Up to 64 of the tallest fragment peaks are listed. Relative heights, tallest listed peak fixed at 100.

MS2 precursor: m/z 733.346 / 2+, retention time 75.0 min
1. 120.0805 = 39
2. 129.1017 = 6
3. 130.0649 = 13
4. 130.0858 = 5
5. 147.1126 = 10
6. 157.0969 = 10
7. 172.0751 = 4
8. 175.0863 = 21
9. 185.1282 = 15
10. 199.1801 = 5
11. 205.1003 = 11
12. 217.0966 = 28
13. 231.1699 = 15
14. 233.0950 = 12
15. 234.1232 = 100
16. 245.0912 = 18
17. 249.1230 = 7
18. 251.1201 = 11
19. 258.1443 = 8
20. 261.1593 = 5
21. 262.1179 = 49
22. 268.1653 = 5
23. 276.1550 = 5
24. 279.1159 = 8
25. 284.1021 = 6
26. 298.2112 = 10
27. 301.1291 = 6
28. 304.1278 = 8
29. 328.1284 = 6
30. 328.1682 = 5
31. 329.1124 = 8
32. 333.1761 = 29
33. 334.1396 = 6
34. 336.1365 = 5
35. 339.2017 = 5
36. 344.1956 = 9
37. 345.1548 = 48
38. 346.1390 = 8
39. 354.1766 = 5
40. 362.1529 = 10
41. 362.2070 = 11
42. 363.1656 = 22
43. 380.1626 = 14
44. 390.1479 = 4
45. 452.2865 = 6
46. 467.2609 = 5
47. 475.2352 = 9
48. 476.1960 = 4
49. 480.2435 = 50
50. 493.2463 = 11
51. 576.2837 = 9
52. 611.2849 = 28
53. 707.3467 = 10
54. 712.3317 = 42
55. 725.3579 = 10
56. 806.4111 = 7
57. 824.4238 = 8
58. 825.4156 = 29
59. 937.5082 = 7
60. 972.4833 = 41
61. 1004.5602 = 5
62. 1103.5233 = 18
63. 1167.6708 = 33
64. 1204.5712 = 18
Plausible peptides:
1) NFTMFLTMFGEK (confidence 0.99)
PTMs: none | Chemical formula: C68H100N14O18S2 | Calculated mass: 1464.6781 Da | Share of listed intensity explained: 71% | Observed mass: 1464.677 Da | Order not shown by the fragments: N1-F2
Fragment matches:
m/z 120.0805: immonium F
m/z 129.1017: y1-18
m/z 130.0858: y1-17
m/z 147.1126: y1
m/z 205.1003: internal TM-28
m/z 233.0950: internal TM
m/z 234.1232: a2
m/z 245.0912: b2-17
m/z 249.1230: internal FT
m/z 251.1201: internal MF-28
m/z 258.1443: y2-18
m/z 261.1593: internal FL
m/z 262.1179: b2
m/z 276.1550: y2
m/z 279.1159: internal MF
m/z 333.1761: y3
m/z 334.1396: internal FGE
m/z 336.1365: internal MFG
m/z 344.1956: internal FLT-18
m/z 345.1548: b3-18
m/z 346.1390: b3-17
m/z 362.1529: internal FTM-18
m/z 362.2070: internal FLT
m/z 363.1656: b3
m/z 380.1626: internal FTM
m/z 476.1960: b4-18
m/z 480.2435: y4
m/z 493.2463: internal TMFL
m/z 611.2849: y5
m/z 712.3317: y6
m/z 825.4156: y7
m/z 972.4833: y8
m/z 1103.5233: y9
m/z 1204.5712: y10

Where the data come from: Biological source: Homo sapiens. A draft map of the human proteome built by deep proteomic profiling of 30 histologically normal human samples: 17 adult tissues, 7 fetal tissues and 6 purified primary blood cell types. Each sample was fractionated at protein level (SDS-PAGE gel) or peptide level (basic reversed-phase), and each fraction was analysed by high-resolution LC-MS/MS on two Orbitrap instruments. Recorded for this sample: clinical group: histologically normal; time: adult; material: monocytes; extract: basic reversed-phase peptide fractionation; method: basic reversed-phase fractionation, LTQ Orbitrap Elite; fraction: 06. The fragments were produced by HCD.